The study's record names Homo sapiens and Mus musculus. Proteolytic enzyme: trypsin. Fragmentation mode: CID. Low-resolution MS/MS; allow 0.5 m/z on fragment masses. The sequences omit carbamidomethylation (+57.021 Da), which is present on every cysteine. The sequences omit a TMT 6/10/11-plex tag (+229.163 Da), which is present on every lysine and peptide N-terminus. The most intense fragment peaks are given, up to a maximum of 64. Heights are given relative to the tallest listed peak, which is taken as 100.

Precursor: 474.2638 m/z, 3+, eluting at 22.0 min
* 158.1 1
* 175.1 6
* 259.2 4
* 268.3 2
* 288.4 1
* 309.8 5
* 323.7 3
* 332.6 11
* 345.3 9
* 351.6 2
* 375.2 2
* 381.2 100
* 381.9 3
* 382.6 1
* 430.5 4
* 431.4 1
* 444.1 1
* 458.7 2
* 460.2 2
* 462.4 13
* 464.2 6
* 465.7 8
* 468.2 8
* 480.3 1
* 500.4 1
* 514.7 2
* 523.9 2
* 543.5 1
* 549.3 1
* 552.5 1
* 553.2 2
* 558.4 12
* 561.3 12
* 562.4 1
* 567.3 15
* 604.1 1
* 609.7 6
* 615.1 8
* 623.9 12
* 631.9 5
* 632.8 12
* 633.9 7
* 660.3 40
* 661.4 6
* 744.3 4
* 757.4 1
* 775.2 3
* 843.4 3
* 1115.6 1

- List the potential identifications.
  1) MREDVVSSIR	99%

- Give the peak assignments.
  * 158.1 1 [n/a]
* 175.1 6 [y1]
* 259.2 4 [b2^2]
* 268.3 2 [n/a]
* 288.4 1 [n/a]
* 309.8 5 [n/a]
* 323.7 3 [b3^2]
* 332.6 11 [n/a]
* 345.3 9 [n/a]
* 351.6 2 [n/a]
* 375.2 2 [n/a]
* 381.2 100 [b4^2]
* 381.9 3 [n/a]
* 382.6 1 [n/a]
* 430.5 4 [n/a]
* 431.4 1 [n/a]
* 444.1 1 [n/a]
* 458.7 2 [n/a]
* 460.2 2 [n/a]
* 462.4 13 [y4]
* 464.2 6 [n/a]
* 465.7 8 [n/a]
* 468.2 8 [prec-H2O^3]
* 480.3 1 [n/a]
* 500.4 1 [n/a]
* 514.7 2 [b7-H2O^2]
* 523.9 2 [n/a]
* 543.5 1 [n/a]
* 549.3 1 [n/a]
* 552.5 1 [n/a]
* 553.2 2 [n/a]
* 558.4 12 [b8-H2O^2]
* 561.3 12 [y5]
* 562.4 1 [y5 13C]
* 567.3 15 [b8^2]
* 604.1 1 [n/a]
* 609.7 6 [n/a]
* 615.1 8 [b9-H2O^2]
* 623.9 12 [b9^2]
* 631.9 5 [n/a]
* 632.8 12 [n/a]
* 633.9 7 [n/a]
* 660.3 40 [y6]
* 661.4 6 [y6 13C]
* 744.3 4 [b4-NH3]
* 757.4 1 [n/a]
* 775.2 3 [y7]
* 843.4 3 [b5-NH3]
* 1115.6 1 [n/a]

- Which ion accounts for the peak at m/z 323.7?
  m/z 323.7 is assigned as b3^2, that is, the first 3 residues (MRE), charge 2+.

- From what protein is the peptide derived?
  Mitochondrial import receptor subunit TOM5 homolog (Tomm5, B1AXP6, Mus musculus), residues 20 to 29.

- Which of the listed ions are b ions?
  b2, b3, b4, b8 and b9.

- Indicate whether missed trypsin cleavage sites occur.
  The number of missed sites is 1: after R2.